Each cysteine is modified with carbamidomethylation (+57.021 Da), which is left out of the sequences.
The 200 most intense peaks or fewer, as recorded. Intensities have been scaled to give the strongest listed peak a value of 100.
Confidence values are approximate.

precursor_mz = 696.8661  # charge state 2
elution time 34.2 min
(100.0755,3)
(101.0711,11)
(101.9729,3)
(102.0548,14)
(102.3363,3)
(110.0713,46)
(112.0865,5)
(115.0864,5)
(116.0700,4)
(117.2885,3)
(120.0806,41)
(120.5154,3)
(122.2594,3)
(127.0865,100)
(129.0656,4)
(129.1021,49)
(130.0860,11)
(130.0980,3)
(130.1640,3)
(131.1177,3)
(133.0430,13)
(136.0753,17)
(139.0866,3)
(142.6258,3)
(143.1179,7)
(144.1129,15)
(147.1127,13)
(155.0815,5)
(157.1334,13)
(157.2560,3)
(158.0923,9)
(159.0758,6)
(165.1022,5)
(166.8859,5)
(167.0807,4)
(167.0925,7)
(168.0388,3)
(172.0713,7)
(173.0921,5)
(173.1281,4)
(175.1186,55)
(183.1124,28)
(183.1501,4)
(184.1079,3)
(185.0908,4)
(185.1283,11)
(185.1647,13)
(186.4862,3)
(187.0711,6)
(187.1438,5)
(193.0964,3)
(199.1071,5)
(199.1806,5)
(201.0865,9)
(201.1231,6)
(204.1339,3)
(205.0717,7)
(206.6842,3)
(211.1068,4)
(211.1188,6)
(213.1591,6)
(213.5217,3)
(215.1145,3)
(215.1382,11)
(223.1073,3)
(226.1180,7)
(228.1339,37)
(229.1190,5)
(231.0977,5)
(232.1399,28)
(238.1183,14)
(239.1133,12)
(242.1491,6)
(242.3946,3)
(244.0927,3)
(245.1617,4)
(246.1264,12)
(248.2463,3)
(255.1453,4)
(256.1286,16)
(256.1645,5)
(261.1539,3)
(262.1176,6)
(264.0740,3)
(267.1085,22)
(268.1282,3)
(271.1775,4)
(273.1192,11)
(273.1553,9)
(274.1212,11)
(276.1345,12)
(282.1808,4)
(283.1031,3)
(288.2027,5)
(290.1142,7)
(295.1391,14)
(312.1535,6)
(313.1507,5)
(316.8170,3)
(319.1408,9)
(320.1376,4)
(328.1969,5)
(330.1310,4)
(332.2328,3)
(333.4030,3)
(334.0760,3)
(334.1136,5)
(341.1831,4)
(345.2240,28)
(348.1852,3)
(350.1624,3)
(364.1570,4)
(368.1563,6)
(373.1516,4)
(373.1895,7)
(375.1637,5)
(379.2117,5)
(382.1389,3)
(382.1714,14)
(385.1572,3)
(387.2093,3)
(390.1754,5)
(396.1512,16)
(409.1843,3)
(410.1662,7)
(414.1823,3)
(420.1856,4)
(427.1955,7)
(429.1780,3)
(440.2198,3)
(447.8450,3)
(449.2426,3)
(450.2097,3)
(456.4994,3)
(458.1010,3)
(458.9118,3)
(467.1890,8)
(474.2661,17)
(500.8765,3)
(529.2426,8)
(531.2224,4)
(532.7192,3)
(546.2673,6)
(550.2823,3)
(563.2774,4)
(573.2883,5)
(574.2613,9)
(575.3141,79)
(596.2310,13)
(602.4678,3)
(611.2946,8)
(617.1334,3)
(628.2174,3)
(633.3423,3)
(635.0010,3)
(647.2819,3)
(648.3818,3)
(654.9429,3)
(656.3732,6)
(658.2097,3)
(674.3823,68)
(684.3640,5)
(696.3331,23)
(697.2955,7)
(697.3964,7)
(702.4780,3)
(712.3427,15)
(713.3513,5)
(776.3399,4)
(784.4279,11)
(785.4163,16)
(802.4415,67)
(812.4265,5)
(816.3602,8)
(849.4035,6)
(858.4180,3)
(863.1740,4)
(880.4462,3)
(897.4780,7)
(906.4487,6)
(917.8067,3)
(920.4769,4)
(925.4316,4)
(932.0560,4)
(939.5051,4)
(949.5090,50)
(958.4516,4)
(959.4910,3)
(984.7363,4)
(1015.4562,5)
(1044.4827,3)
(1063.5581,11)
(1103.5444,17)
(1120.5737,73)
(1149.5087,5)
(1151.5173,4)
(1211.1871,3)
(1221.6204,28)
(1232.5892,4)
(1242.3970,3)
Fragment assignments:
- y1, 175.1186
- y2, 232.1399
- y3, 345.2240
- y4, 474.2661
- y5, 575.3141
- y6, 674.3823
- y7, 802.4415
- y8, 949.5090
- y9, 1063.5581
- y10, 1120.5737
- y11, 1221.6204
- b2, 273.1553
- y1-NH3, 158.0923
- y2-NH3, 215.1145
- y3-NH3, 328.1969
- y6-H2O, 656.3732
- y7-H2O, 784.4279
- y7-NH3, 785.4163
- y10-NH3, 1103.5444
- b2-H2O, 255.1453
- b2-NH3, 256.1286
- b3-NH3, 313.1507
- b4-NH3, 427.1955
- b5-NH3, 574.2613
- a1, 144.1129
- a2, 245.1617
- int TG, 159.0758
- int GN, 172.0713
- int VT-CO, 173.1281
- int VT-H2O, 183.1124
- int VT, 201.1231
- int QV, 228.1339
- int TE, 231.0977
- int NF, 262.1176
- int TGN, 273.1192
- int FQ, 276.1345
- int GNF, 319.1408
- int NFQ, 390.1754
- int TGNF, 420.1856
- imm(Q), 101.0711
- imm(E), 102.0548
- imm(R-NH3), 112.0865
- imm(F), 120.0806
Suggested sequence: [+43.0058]-KTGNFQVTELGR (very high)
Formula: C59H97N19O20
Precursor mass error: +1.4 ppm
Bonds covered: 11 of 11
Source protein: U5 small nuclear ribonucleoprotein 200 kDa helicase (SNRNP200, O75643)
Protein's organism: Homo sapiens
Measured neutral mass: 1391.718 Da
Order taken from the database: none

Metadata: organism=Homo sapiens. Experimental condition: clinical group: histologically normal; time: adult; material: CD4+ T cells; extract: SDS-PAGE gel protein fractionation; method: gel fractionation, LTQ Orbitrap Velos; fraction: 38. For digestion, trypsin was used. Spectra were acquired by HCD fragmentation.